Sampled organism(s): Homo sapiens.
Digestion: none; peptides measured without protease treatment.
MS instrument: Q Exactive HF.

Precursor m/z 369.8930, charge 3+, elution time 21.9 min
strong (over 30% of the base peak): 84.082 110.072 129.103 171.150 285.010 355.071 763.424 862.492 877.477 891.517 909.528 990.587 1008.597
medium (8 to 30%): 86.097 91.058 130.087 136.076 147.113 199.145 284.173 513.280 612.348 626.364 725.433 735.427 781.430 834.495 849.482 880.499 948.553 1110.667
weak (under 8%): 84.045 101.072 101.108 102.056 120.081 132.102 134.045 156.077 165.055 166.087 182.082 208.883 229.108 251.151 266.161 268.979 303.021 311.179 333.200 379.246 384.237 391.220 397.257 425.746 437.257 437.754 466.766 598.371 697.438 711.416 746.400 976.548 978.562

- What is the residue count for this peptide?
  Peptide length = 9 residues.

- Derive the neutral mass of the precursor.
  1106.657 Da. Working: subtract the proton mass 1.00728 from the m/z, then multiply by 3.

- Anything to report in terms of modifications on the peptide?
  Modifications to report: none.

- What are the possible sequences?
  1. VVQRVEIHK, 99%

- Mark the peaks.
  84.045 [E-H2O immonium]; 84.082 [K-NH3 immonium]; 86.097 [L/I immonium]; 101.072 [Q immonium]; 101.108 [K immonium]; 102.056 [E immonium]; 110.072 [H immonium]; 129.103 [y1-H2O]; 130.087 [y1-NH3]; 147.113 [y1]; 171.150 [a2]; 199.145 [b2]; 266.161 [y2-H2O]; 284.173 [y2]; 379.246 [y3-H2O]; 384.237 [internal VQR]; 397.257 [y3]; 513.280 [internal QRVE]; 711.416 [b6]; 891.517 [y7-H2O]; 909.528 [y7]; 990.587 [y8-H2O]; 1008.597 [y8]

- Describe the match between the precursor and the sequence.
  The computed m/z is 369.8926; the error is therefore +1.0 ppm.

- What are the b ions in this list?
  b2 and b6.

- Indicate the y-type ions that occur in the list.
  y1, y2, y3, y7 and y8.

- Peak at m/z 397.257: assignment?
  Ion y3 is the peak at m/z 397.257: the last 3 residues (IHK), charge 1+.